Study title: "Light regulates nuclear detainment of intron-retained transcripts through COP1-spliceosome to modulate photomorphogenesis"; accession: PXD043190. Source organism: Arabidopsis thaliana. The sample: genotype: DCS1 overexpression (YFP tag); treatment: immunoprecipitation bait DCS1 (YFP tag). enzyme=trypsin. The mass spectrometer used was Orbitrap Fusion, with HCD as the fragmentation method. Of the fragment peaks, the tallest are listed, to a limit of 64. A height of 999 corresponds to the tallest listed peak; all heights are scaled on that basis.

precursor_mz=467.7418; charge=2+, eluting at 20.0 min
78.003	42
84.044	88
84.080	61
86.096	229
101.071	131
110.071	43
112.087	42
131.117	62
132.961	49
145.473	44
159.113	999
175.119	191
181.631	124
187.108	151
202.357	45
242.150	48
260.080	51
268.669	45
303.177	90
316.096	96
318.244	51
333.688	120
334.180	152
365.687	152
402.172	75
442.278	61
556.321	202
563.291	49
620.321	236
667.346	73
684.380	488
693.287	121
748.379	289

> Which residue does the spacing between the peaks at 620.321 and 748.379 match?
Here the gap is 128.058, a match for glutamine (Q) with its residue mass of 128.059.

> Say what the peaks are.
175.119 [y(1) +R]; 303.177 [y(2) +Q]; 563.291 [y(4) +M(+15.99)L]; 620.321 [y(5) +G]; 748.379 [y(6) +Q]; 187.108 [b(2) +SV]; 556.321 [y(5)-64]; 684.380 [y(6)-64]; 159.113 [a(2)]; 242.150 [internal-LQ]; 84.044 [imm(Q-17)]; 86.096 [imm(L/I)]; 101.071 [imm(Q)]; 112.087 [imm(R-17)]

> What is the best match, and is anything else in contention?
- SVQGM(+15.99)LQR	0.99

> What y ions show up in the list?
y1, y2, y4, y5 and y6.

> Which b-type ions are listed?
b2.